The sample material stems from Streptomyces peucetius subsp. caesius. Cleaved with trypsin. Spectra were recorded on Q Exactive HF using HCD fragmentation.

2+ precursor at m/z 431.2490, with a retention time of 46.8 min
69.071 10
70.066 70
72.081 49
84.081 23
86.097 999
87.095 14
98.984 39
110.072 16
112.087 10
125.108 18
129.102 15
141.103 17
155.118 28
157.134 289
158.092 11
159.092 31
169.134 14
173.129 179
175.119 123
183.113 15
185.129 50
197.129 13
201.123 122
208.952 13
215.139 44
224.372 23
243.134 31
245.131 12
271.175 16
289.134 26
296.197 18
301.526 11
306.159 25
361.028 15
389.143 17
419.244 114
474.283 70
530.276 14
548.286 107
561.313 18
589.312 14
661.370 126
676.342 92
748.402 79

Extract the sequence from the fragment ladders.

Since the precursor at m/z 431.2490 has charge 2+, its neutral mass is 860.483 Da.

y ions: C-terminus first, starting mass water plus a proton (19.018):
y1 175.119: +156.101 = R
y2 306.159: +131.040 = M
y3 419.244: +113.085 = L/I
y4 548.286: +129.042 = E
y5 661.370: +113.084 = L/I
y6 748.402: +87.032 = S
From the final y ion to the full peptide (MH+): 113.09 = L/I

Matched peptide: LSLELMR. Calculated mass: 860.479 Da. Note that the steps do not separate L from I.

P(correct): 99%
Ion assignments:
86.10 → L/I immonium
173.13 → a2
661.37 → y5
175.12 → y1
201.12 → b2
419.24 → y3
548.29 → y4
748.40 → y6
215.14 → internal LE-CO
243.13 → internal LE
289.13 → y2-NH3
306.16 → y2
296.20 → b3-H2O
183.11 → b2-H2O
530.28 → y4-H2O
245.13 → internal LM
158.09 → y1-NH3
112.09 → R-NH3 immonium